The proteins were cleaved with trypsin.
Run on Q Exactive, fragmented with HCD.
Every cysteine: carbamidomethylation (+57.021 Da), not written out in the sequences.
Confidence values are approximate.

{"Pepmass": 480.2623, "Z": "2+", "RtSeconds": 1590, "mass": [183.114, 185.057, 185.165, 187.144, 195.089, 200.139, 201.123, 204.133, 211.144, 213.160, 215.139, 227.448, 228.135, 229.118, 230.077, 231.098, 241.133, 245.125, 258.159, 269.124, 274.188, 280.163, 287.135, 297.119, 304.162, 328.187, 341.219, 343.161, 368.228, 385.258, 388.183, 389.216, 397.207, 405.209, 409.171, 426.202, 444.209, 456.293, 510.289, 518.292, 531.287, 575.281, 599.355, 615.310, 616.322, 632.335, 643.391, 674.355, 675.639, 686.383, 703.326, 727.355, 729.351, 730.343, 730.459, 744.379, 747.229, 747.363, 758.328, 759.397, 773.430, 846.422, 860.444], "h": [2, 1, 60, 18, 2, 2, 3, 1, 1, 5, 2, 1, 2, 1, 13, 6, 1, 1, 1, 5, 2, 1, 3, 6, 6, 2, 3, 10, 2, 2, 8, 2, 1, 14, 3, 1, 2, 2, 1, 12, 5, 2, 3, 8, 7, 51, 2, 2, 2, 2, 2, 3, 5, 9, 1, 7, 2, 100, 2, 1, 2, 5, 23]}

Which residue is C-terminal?
Arginine (R)

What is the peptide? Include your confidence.
VIDNLTER
Probability correct: 99%
Lower-ranked matches: none close

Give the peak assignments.
185.165: a2; 187.144: internal LT-CO; 200.139: internal NL-CO; 201.123: internal ID-CO; 213.160: b2; 215.139: internal LT; 228.135: internal NL; 229.118: internal ID; 230.077: internal DN; 231.098: internal TE; 287.135: y2-NH3; 304.162: y2; 328.187: b3; 343.161: internal IDN; 388.183: y3-NH3; 405.209: y3; 444.209: internal DNLT; 518.292: y4; 615.310: y5-NH3; 632.335: y5; 729.351: y6-H2O; 730.343: y6-NH3; 747.363: y6; 860.444: y7

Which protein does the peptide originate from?
Kinesin-like protein (LMXM_23_0560, E9AW71), residues 298 to 305.

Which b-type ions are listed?
b2 and b3.

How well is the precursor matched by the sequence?
The calculated value is m/z 480.2615, and the resulting error is +1.8 ppm.

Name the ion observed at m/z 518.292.
mz=518.292; ion=y4; description=the last 4 residues (LTER), charge 1+